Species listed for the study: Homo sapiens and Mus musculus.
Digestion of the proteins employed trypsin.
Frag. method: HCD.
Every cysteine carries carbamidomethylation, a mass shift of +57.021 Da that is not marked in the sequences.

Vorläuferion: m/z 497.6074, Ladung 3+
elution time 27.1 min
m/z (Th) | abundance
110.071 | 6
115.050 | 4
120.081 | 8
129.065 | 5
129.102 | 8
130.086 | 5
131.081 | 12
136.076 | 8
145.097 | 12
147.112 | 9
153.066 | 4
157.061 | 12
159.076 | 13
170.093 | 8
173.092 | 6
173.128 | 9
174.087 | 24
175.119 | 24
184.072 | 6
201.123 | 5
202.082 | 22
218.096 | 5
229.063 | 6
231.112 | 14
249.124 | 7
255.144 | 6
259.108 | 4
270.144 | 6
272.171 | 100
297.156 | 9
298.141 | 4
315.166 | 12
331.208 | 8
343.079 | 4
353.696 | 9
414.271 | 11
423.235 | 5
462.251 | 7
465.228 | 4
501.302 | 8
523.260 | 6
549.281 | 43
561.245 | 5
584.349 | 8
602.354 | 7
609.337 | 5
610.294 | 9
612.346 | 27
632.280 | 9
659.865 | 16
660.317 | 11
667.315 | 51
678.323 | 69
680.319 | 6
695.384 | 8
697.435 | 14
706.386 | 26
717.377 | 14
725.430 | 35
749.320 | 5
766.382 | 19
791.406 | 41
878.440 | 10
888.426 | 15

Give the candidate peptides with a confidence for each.
TASRPVIVGSSNFR (confidence 99%)

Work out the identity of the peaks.
667.315 y6, 725.430 b7, 612.346 b6, 175.119 y1, 766.382 y7, 659.865 y12^2, 697.435 a7, 145.097 a2, 610.294 y5, 584.349 a6, 120.081 imm(F), 695.384 y13^2, 173.092 b2, 523.260 y4
Another precursor seems to contribute: NSLESMGVR, 2+, precursor 496.74. Ions: 202.082 b2, 315.166 b3, 331.208 y3, 462.251 y4, 549.281 y5, 678.323 y6, 791.406 y7, 878.440 y8